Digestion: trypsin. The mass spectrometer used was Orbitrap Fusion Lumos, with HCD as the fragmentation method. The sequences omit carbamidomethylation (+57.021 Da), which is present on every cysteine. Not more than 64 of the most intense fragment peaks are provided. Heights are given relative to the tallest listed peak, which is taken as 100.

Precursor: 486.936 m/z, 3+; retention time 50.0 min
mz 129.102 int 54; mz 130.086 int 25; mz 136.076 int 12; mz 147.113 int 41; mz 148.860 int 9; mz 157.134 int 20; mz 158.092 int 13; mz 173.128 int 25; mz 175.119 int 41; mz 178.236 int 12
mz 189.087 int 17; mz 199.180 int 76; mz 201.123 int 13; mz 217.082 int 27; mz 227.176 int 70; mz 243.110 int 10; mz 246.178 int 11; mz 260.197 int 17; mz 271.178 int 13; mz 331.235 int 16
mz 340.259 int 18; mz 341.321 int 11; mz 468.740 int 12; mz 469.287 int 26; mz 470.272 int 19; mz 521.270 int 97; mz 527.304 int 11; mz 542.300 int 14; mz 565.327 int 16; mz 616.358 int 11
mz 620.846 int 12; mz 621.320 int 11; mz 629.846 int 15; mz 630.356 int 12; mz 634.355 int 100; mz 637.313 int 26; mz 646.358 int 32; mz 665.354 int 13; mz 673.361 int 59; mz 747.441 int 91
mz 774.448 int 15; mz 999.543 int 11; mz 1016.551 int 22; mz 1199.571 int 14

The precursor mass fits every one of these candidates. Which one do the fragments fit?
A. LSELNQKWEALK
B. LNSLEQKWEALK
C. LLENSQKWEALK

Answer: A
Matched b and y ions stand at 11 for A, 7 for B and 8 for C.

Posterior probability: 99%
Marked peaks:
y1-H2O: 129.102
y1-NH3: 130.086
y1: 147.113
a2: 173.128
b2: 201.123
y2: 260.197
y3: 331.235
y9(2+): 565.327
y10-H2O(2+): 620.846
y10-NH3(2+): 621.320
y10(2+): 629.846
y5: 646.358
y11(2+): 673.361
y6: 774.448
b8: 999.543
y8: 1016.551